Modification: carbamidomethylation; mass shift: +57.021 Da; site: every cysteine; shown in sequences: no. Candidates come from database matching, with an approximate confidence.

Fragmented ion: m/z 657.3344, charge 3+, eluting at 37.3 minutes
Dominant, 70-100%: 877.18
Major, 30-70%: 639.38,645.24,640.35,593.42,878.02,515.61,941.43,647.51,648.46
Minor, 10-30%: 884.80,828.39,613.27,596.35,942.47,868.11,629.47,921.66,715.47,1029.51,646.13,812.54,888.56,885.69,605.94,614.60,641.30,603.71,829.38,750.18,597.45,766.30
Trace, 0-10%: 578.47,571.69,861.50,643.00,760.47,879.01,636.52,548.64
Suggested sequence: KPEGWDDIPATIADKDAK [fairly high]
Formula: C87H136N22O30; Precursor mass error: +1.1 ppm; Share of listed intensity explained: 42%; From protein: Calreticulin (Q9STD3); Observed mass: 1968.981 Da; Order not fixed by the main ion series: P2-D6, P9-A10, A13-D16, A17-K18
Assigned peaks: b16²⁺ (877.18) | y10²⁺ (515.61) | b8 (941.43) | y6 (647.51) | b7 (828.39) | b8+i (942.47) | b16-H2O²⁺ (868.11) | y12²⁺ (629.47) | y17²⁺ (921.66) | y10 (1029.51) | b11²⁺ (605.94) | b7+i (829.38) | y11²⁺ (571.69) | y8 (861.50) | y7 (760.47)

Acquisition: The sample was obtained from Chlamydomonas reinhardtii. Conditions of this sample: run type: fraction series; material: whole cells; fraction: 50. Enzyme: trypsin. Acquired with CID fragmentation. Fragments were measured at unit resolution, so match them within 0.5 m/z.